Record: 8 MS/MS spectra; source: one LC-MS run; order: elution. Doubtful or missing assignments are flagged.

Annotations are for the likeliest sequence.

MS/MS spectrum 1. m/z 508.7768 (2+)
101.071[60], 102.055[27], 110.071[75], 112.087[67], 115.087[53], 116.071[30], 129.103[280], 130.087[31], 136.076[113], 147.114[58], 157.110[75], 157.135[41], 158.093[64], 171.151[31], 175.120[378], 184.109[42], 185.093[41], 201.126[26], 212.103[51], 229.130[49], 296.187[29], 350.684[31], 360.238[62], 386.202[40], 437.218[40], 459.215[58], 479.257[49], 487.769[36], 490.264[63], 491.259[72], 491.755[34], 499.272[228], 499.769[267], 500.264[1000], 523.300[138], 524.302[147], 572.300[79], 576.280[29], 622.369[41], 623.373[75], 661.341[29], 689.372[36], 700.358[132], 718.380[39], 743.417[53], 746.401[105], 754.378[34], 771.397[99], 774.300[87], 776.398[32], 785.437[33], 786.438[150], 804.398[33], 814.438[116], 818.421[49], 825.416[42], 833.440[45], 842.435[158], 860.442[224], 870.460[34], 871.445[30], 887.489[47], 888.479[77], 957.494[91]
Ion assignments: 101.071 -> imm(Q), 112.087 -> imm(R-NH3), 157.110 -> y1-H2O, 158.093 -> y1-NH3, 175.120 -> y1, 229.130 -> y2-NH3, 350.684 -> b6^2, 386.202 -> b7^2, 459.215 -> b4, 499.769 -> precursor-H2O^2, 500.264 -> precursor-NH3^2, 572.300 -> b5, 689.372 -> y6, 700.358 -> b6, 746.401 -> y7, 771.397 -> b7, 814.438 -> a8, 825.416 -> b8-NH3, 842.435 -> b8, 860.442 -> y8
What it could be: {"RNGMLQAAR": "99%"}
Bond coverage: 8 of 8
Organism: Nitratidesulfovibrio vulgaris
Measured neutral mass: 1015.539 Da
Residues whose order the peaks leave open: none

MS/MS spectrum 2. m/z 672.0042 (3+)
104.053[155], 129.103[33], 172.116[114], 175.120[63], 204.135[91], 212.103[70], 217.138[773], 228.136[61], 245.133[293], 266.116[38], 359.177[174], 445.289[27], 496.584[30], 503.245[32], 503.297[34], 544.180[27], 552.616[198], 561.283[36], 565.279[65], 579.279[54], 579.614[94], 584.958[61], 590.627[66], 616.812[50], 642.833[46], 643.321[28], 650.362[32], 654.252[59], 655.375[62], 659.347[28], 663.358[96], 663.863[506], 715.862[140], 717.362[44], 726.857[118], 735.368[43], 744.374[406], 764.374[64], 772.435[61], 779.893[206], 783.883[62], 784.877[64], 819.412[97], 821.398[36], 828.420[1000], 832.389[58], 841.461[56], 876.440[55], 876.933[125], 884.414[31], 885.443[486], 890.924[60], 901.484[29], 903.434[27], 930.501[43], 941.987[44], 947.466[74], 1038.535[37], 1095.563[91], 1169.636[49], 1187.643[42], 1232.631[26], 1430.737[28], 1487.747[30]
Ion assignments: 104.053 -> imm(M), 129.103 -> y1-H2O, 204.135 -> y2, 212.103 -> NP internal, 217.138 -> a2, 228.136 -> IN internal, 245.133 -> b2, 359.177 -> b3, 503.245 -> y5, 552.616 -> y16^3, 561.283 -> PAGPTH internal, 590.627 -> y17^3, 616.812 -> y11^2, 659.347 -> y6, 715.862 -> y13^2, 735.368 -> y14-H2O^2, 744.374 -> y14^2, 764.374 -> b8-H2O, 772.435 -> y7, 779.893 -> y15^2, 819.412 -> y16-H2O^2, 828.420 -> y16^2, 876.440 -> y17-H2O^2, 876.933 -> y17-NH3^2, 885.443 -> y17^2, 901.484 -> y8, 941.987 -> y18^2, 1038.535 -> y9, 1095.563 -> y10, 1232.631 -> y11, 1430.737 -> y13, 1487.747 -> y14
What it could be: {"MINPAGPTHGHEIRPSDGK": "99%"}
Bond coverage: 14 of 18
Organism: Methanococcus maripaludis
Measured neutral mass: 2012.991 Da
Residues whose order the peaks leave open: P7-T8, P15-D17, G18-K19
Probable second peptide in the scan: RKENIAETLNR/2 at m/z 672.38, with 175.120 -> y1, 503.297 -> y4, 841.461 -> b7, 930.501 -> y8, 1169.636 -> b10, 1187.643 -> y10

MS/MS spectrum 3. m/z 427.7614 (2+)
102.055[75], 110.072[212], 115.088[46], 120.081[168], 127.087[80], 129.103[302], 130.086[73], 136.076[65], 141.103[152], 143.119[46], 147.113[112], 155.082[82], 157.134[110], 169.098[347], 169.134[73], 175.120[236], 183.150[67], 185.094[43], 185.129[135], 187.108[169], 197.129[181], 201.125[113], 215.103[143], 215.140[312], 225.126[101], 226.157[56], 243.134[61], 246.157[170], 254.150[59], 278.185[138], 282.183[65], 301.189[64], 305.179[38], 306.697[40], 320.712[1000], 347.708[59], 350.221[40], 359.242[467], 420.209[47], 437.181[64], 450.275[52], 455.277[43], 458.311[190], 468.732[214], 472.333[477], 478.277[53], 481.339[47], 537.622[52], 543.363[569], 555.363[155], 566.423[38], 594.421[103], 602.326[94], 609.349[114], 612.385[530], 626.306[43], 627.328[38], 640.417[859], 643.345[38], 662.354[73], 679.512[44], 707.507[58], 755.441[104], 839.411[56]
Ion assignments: 141.103 -> PA-CO internal, 157.134 -> AL-CO internal, 169.098 -> PA internal, 175.120 -> y1, 185.129 -> AL internal, 187.108 -> a2, 215.103 -> b2, 246.157 -> y2, 282.183 -> PAL internal, 320.712 -> y6^2, 359.242 -> y3, 543.363 -> y5, 640.417 -> y6, 755.441 -> y7
What it could be: {"VDPALIAR": "50%", "VDPALLAR": "50%"}
Measured neutral mass: 853.508 Da

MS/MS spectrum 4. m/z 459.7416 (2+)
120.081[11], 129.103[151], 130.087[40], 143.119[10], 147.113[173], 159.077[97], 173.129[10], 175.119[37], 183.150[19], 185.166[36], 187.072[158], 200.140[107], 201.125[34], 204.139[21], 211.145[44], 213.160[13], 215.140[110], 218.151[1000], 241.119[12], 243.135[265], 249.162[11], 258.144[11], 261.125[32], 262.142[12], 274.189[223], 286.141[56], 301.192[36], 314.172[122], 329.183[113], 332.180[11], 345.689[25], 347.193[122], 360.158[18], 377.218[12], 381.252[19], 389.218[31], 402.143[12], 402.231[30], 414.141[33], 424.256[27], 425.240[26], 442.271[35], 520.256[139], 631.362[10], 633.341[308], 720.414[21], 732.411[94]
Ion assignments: 159.077 -> a2, 175.119 -> y1, 187.072 -> b2, 258.144 -> a3, 274.189 -> y2, 286.141 -> b3, 360.158 -> LMD internal, 389.218 -> y3, 402.231 -> y7^2, 520.256 -> y4, 633.341 -> y5, 732.411 -> y6
What it could be: {"DAVLMDVR": "99%"}
Bond coverage: 7 of 7
Organism: Nitratidesulfovibrio vulgaris
Measured neutral mass: 917.469 Da
Residues whose order the peaks leave open: none

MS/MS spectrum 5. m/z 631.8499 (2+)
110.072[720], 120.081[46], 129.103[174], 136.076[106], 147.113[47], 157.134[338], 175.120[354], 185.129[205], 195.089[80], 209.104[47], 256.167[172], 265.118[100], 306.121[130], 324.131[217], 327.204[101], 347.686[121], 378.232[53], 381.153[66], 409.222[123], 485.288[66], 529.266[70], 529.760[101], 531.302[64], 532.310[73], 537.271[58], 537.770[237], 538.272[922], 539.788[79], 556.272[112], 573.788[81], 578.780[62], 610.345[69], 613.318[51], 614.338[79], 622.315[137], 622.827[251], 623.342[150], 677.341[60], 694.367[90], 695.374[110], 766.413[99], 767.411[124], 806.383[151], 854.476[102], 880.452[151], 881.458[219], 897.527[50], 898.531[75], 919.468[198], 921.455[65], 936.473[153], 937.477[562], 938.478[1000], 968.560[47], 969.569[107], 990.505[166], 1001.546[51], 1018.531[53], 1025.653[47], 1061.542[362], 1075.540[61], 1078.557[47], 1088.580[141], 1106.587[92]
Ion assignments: 120.081 -> imm(F), 157.134 -> a2, 175.120 -> y1, 185.129 -> b2, 256.167 -> b3, 327.204 -> b4, 347.686 -> y5^2, 409.222 -> y3, 539.788 -> y9^2, 623.342 -> precursor-NH3^2, 677.341 -> y5-NH3, 694.367 -> y5, 806.383 -> y6-NH3, 854.476 -> b8, 919.468 -> y7-NH3, 990.505 -> y8-NH3, 1001.546 -> b9, 1061.542 -> y9-NH3, 1088.580 -> b10
What it could be: {"AIAALEREFSR": "99%"}
Bond coverage: 7 of 10
Organism: Nitratidesulfovibrio vulgaris
Measured neutral mass: 1261.685 Da
Residues whose order the peaks leave open: A1-I2, L5-E6, R7-E8
Probable second peptide in the scan: DAHGNAYGWLR/2 at m/z 630.30, with 324.131 -> b3, 381.153 -> b4, 531.302 -> y4, 936.473 -> y8

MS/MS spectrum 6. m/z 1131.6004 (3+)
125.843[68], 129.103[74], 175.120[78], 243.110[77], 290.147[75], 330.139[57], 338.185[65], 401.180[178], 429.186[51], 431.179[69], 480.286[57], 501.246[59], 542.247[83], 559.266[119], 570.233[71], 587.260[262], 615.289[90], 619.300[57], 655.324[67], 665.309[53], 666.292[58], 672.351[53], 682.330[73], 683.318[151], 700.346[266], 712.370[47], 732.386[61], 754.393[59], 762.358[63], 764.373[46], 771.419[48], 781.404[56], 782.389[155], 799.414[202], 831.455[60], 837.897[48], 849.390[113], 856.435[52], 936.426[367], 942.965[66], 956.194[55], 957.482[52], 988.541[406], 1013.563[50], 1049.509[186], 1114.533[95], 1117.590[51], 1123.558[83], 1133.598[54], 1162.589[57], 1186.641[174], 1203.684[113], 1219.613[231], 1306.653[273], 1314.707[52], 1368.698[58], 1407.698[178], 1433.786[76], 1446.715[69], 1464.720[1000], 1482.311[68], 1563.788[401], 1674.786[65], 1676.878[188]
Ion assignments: 175.120 -> y1, 243.110 -> GAN internal, 619.300 -> y7, 655.324 -> PPPHEP internal, 712.370 -> PVWLSE internal, 732.386 -> y8, 831.455 -> y9, 1013.563 -> y20^2, 1186.641 -> y13, 1203.684 -> y24^2, 1433.786 -> y28^2, 1446.715 -> b14-H2O, 1482.311 -> y29^2
What it could be: {"NDVTPPPHEPGLLPVWLSEKGANLVIAGGMGAR": "90%"}
Bond coverage: 9 of 32
Organism: Nitratidesulfovibrio vulgaris
Measured neutral mass: 3391.779 Da
Residues whose order the peaks leave open: N1-T4, P6-E9, P10-L13, P14-K20, G21-L24, A27-A32
Probable second peptide in the scan: ASNQWLVGTSGLISSFNYYR/2 at m/z 1132.06, with 338.185 -> y2, 401.180 -> b4, 501.246 -> y3, 587.260 -> b5, 615.289 -> y4, 700.346 -> b6, 762.358 -> y5, 799.414 -> b7, 849.390 -> y6, 856.435 -> b8, 936.426 -> y7, 957.482 -> b9, 1049.509 -> y8, 1162.589 -> y9, 1219.613 -> y10, 1306.653 -> y11, 1407.698 -> y12, 1464.720 -> y13, 1563.788 -> y14, 1676.878 -> y15

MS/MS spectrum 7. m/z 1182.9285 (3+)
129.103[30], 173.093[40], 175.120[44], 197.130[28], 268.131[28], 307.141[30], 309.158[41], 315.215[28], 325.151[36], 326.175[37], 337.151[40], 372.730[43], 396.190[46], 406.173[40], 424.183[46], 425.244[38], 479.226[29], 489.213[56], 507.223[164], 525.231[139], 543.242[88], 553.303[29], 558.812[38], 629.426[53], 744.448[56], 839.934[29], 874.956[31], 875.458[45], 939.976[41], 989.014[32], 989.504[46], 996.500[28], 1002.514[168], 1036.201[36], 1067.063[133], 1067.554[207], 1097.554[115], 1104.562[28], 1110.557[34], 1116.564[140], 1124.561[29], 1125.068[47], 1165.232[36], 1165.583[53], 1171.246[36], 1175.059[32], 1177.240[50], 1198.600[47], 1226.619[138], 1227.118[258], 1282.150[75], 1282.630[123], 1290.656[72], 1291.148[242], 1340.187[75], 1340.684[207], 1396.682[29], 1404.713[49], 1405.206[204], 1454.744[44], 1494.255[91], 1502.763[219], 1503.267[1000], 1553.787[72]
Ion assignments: 173.093 -> a2, 175.120 -> y1, 315.215 -> y5^2, 326.175 -> PVE internal, 337.151 -> b4-H2O, 372.730 -> y6^2, 424.183 -> b5-H2O, 425.244 -> PVEV internal, 525.231 -> b6-H2O, 543.242 -> b6, 553.303 -> PVEVQ internal, 558.812 -> y10^2, 629.426 -> y5, 744.448 -> y6, 874.956 -> y16^2, 875.458 -> y16^2 iso1, 989.014 -> y18^2, 1067.063 -> y20^2, 1124.561 -> y21^2, 1125.068 -> y21^2 iso1, 1177.240 -> precursor-NH3^3, 1226.619 -> y23^2, 1227.118 -> y23^2 iso1, 1282.150 -> y24-NH3^2, 1290.656 -> y24^2, 1340.187 -> y25^2, 1340.684 -> y25^2 iso1, 1404.713 -> y26^2, 1494.255 -> y28-NH3^2, 1502.763 -> y28^2
What it could be: {"EAGPSTPVEVQGFDGVVEAGEEFVSVADDKVARR": "90%"}
Bond coverage: 13 of 33
Organism: Nitratidesulfovibrio vulgaris
Measured neutral mass: 3545.764 Da
Residues whose order the peaks leave open: E1-T6, P7-V8, G12-F13, G15-V16, V17-E18, A19-V24, S25-D28, K30-R33

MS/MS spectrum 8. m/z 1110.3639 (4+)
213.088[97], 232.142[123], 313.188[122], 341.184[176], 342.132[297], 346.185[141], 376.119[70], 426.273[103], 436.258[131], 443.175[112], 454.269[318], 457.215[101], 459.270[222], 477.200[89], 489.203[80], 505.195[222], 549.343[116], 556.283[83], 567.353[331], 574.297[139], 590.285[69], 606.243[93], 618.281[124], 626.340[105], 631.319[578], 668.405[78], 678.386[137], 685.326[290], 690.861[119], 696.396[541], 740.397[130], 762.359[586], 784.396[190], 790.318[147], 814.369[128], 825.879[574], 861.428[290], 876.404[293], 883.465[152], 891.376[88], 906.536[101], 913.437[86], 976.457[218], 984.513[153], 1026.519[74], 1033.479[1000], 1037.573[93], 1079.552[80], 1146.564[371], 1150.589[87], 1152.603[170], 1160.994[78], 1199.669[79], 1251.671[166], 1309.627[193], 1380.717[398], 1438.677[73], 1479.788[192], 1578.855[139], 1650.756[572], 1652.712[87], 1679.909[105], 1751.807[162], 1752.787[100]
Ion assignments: 376.119 -> b3, 489.203 -> b4, 1079.552 -> y10, 1150.589 -> y11, 1160.994 -> y32^3
What it could be: {"MDELLLQDPEVGKAIILEIERQTGKLELIASENFVSAAVR": "60%", "another sequence or form": "40%"}
Measured neutral mass: 4437.426 Da
Probable second peptide in the scan: SGPVLLEPIMDVEVVTPDEYLGDVMGDLNGR/3 at m/z 1110.55, with 232.142 -> y2, 341.184 -> b4, 346.185 -> y3, 454.269 -> b5, 459.270 -> y4, 567.353 -> b6, 574.297 -> y5, 631.319 -> y6, 696.396 -> b7, 762.359 -> y7, 861.428 -> y8, 906.536 -> b9, 976.457 -> y9, 1033.479 -> y10, 1037.573 -> b10, 1146.564 -> y11, 1152.603 -> b11, 1251.671 -> b12, 1309.627 -> y12, 1380.717 -> b13, 1438.677 -> y13, 1479.788 -> b14, 1578.855 -> b15, 1650.756 -> y15, 1679.909 -> b16, 1751.807 -> y16

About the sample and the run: The study's record names Nitratidesulfovibrio vulgaris str. Hildenborough and Methanococcus maripaludis S2. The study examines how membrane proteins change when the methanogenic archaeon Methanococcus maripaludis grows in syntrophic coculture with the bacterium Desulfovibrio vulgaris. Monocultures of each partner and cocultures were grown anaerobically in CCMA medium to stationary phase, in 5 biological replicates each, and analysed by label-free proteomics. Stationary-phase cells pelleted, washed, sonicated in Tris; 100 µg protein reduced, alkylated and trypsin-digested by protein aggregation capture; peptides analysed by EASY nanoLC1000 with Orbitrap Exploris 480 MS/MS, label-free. Sample conditions: material: whole cells; medium: CCMA medium, anaerobic, 37 °C; time: stationary phase. Proteins were digested with trypsin. For these measurements the instrument was Orbitrap Exploris 480 and fragmentation was done by HCD.